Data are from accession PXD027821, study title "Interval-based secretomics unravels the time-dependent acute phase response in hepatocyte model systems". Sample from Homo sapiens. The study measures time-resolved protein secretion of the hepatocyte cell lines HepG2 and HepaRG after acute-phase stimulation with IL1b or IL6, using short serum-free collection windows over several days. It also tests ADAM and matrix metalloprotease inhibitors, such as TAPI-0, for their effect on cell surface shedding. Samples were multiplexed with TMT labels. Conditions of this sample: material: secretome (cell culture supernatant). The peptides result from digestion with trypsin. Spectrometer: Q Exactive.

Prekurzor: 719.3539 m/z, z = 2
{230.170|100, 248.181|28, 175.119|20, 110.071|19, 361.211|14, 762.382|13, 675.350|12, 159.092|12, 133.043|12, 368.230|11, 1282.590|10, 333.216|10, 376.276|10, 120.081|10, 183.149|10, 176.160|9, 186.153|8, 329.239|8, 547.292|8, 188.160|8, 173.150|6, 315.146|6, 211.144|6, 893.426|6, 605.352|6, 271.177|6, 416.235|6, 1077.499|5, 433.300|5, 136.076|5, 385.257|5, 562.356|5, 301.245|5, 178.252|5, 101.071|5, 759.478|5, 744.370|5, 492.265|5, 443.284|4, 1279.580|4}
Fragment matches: 175.119 -> y1 +R | 385.257 -> y3 +PL | 1077.499 -> y8 | 361.211 -> b1 +[+229.1629]-M | 547.292 -> b2 +W | 675.350 -> b3 +Q | 762.382 -> b4 +S | 893.426 -> b5 +M | 271.177 -> y2-17 | 368.230 -> y3-17 | 744.370 -> b4-18 | 333.216 -> a1 | 101.071 -> imm. Q | 133.043 -> imm. C(cam) | 159.092 -> imm. W | 230.170 -> cleaved tag
Putative peptide: [+229.1629]-MWQSMC[+57.0215]PLR
Match confidence: 99%
Molecular formula: C59[13C]4H101N16[15N]O15S3
Species: Homo sapiens
Order not fixed by the main ion series: P7-L8